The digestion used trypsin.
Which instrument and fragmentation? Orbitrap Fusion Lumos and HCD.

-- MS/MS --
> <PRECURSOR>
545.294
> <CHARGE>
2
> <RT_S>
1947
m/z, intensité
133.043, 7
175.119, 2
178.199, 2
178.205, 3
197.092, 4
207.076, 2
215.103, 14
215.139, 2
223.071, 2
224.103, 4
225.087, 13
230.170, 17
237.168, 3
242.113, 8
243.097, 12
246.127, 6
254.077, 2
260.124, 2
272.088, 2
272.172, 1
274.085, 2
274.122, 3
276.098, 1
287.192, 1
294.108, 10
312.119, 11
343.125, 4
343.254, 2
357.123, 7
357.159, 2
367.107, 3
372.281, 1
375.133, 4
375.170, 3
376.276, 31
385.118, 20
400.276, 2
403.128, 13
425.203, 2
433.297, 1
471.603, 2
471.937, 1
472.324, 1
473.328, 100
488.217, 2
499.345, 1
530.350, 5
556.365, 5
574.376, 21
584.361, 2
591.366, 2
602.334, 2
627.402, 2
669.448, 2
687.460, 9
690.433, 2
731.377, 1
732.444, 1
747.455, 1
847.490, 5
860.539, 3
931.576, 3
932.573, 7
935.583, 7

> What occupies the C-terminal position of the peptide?
Lysine (K)

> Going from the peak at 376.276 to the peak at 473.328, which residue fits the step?
Difference 97.052, in line with proline (P) (residue mass 97.053).

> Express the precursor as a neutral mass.
Take the m/z, subtract 1.00728, multiply what remains by 2, and you get 1088.573 Da.

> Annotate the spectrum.
133.04 is imm C(cam), 197.09 is b2-H2O, 215.10 is b2, 230.17 is cleaved tag, 357.12 is b3-H2O, 375.13 is b3, 376.28 is y1, 473.33 is y2, 488.22 is b4, 584.36 is y3-H2O

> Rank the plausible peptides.
DVC(+57.02)LEPK(+229.16) (confidence 95%)

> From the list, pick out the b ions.
b2, b3 and b4.

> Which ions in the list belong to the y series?
y1 and y2.

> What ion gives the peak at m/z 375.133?
The signal at m/z 375.133 is annotated b3: the first 3 residues (DVC), charge 1+.

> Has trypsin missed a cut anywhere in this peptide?
No, none.